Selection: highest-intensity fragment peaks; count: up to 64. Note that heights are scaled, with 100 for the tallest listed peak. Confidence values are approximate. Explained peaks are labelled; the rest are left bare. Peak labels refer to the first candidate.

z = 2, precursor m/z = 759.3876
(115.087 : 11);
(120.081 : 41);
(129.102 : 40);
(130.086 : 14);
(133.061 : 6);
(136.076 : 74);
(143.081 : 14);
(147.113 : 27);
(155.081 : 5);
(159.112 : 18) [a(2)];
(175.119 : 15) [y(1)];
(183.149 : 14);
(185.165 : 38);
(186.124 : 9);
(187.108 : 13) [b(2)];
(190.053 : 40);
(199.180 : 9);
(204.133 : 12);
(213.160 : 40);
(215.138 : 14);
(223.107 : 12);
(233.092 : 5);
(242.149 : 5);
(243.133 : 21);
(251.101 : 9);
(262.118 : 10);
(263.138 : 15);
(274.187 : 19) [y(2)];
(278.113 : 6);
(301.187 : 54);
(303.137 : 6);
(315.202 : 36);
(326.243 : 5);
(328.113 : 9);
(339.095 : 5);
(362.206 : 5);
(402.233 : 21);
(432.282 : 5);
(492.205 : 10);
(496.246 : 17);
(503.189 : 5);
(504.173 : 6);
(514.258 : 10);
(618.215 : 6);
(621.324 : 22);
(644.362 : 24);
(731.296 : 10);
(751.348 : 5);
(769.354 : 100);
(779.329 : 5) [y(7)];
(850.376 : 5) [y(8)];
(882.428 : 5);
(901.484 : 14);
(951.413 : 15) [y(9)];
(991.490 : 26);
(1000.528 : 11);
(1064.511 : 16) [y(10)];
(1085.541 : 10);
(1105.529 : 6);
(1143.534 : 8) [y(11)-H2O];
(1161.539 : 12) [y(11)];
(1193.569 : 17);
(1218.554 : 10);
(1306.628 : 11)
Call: SVIGPITAGDMSDVR - high
Modified residues: none; Elemental formula: C63H108N18O23S; Monoisotopic mass: 1516.7555 Da; Precursor error: +3.4 ppm; Share of listed intensity explained: 12%; Backbone bonds with an ion: 8 of 14; Protein match: Gephyrin (TRIADDRAFT_61235, B3SAE9); Observed mass: 1516.761 Da; Stretches of unproven order: S1-V2, I3-G4, G9-D13

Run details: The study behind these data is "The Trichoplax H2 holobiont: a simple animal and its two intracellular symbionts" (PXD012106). Species: Trichoplax sp. H2. Recorded for this sample: material: whole animals. Digested with trypsin. Instrument: Q Exactive; fragmentation: HCD.